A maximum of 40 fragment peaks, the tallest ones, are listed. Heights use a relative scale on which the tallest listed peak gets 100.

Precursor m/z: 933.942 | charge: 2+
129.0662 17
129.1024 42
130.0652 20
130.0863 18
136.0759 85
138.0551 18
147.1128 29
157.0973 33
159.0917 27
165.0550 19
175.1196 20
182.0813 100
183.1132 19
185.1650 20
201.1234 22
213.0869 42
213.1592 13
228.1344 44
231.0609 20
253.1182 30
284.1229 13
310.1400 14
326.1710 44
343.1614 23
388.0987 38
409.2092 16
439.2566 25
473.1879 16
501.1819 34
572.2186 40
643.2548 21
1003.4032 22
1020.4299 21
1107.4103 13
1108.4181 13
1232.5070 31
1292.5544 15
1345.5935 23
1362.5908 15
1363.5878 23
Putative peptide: GAVDIDDNGYPDLIVGAY (very high)
Molecular formula: C83H123N19O30; Calculated mass: 1865.8683 Da; Share of listed intensity explained: 45%; Cleavages seen: 10 of 17; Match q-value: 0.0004; Termini: one end was not made by the enzyme
Ions assigned: 129.07 b2 | 136.08 imm Y | 182.08 y1 | 228.13 b3 | 253.12 y2 | 310.14 y3 | 326.17 int. PDL | 343.16 b4 | 409.21 y4 | 439.26 int. PDLI | 1003.40 b10-NH3 | 1020.43 b10 | 1232.51 b12 | 1345.59 b13

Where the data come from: The sample was taken from Homo sapiens. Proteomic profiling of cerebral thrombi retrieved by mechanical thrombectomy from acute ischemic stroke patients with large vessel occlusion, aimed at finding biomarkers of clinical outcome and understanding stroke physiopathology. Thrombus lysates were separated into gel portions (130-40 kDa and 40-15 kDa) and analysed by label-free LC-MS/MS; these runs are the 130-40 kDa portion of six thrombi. Proteins were proteolysed with trypsin. Spectra were acquired by HCD fragmentation; the instrument was Q Exactive.